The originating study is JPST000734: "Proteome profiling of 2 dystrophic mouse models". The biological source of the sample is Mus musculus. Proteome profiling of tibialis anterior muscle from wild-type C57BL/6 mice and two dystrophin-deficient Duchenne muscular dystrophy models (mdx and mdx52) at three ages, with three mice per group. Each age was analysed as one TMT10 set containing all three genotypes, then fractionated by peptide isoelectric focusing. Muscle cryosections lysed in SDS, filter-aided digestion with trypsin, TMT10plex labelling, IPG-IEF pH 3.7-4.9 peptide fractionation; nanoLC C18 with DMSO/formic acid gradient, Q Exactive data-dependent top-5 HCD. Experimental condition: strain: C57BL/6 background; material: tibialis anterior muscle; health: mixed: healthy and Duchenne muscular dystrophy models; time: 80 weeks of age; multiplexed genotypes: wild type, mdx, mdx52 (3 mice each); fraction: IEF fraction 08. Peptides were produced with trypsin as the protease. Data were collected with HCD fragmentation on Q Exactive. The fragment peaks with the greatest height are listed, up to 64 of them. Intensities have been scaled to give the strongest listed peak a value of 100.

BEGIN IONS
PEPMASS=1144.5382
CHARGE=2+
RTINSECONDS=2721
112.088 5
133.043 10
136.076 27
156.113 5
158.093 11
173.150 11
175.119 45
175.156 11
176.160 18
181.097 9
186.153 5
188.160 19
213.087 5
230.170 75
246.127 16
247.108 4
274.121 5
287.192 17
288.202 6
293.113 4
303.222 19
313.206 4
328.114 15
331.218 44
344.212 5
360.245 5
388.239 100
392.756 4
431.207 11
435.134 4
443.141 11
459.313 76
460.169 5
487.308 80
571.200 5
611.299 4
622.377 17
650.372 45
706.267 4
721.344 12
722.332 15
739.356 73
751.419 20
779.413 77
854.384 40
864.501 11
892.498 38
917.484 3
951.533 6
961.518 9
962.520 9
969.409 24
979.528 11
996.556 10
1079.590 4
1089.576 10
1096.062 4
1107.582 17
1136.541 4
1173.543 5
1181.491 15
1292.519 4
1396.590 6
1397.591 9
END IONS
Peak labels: 388.239 is b2 | 487.308 is b3 | 779.413 is b5 | 459.313 is a3 | 230.170 is tag ion | 739.356 is y5 | 650.372 is b4 | 175.119 is y1 | 331.218 is b1 | 854.384 is y6 | 892.498 is b6 | 136.076 is Imm-Y | 969.409 is y7 | 751.419 is a5 | 303.222 is a1 | 1107.582 is b8 | 622.377 is a4 | 246.127 is internal-C[Carbamidomethyl]L-CO | 722.332 is y5-NH3 | 328.114 is internal-PDD | 1181.491 is y9 | 864.501 is a6 | 979.528 is b7 | 431.207 is y3-NH3 | 158.093 is y1-NH3 | 443.141 is internal-PDDD | 1089.576 is b8-H2O | 133.043 is Imm-C(cam) | 962.520 is b7-H2O M+1 | 1397.591 is y11 M+1 | 961.518 is b7-H2O | 951.533 is a7 | 288.202 is y2 | 1396.590 is y11 | 213.087 is internal-PD | 274.121 is internal-C[Carbamidomethyl]L | 360.245 is a2 | 571.200 is internal-PDDDQ | 112.088 is Imm-R-NH3 | 1292.519 is y10-NH3 | 611.299 is y4 | 293.113 is internal-YE | 1079.590 is a8
Possible sequences:
1) [TMT6plex]-TGVYELSQPDDDQYC[Carbamidomethyl]LR (99%)
Mods: a TMT 6/10/11-plex tag on the N-terminus and carbamidomethylation on C15; Theoretical neutral mass: 2287.0630 Da; Precursor error: -0.5 ppm; Matched intensity: 87%; Backbone bonds with an ion: 14 of 16; Protein's organism: Mus musculus; Neutral mass: 2287.062 Da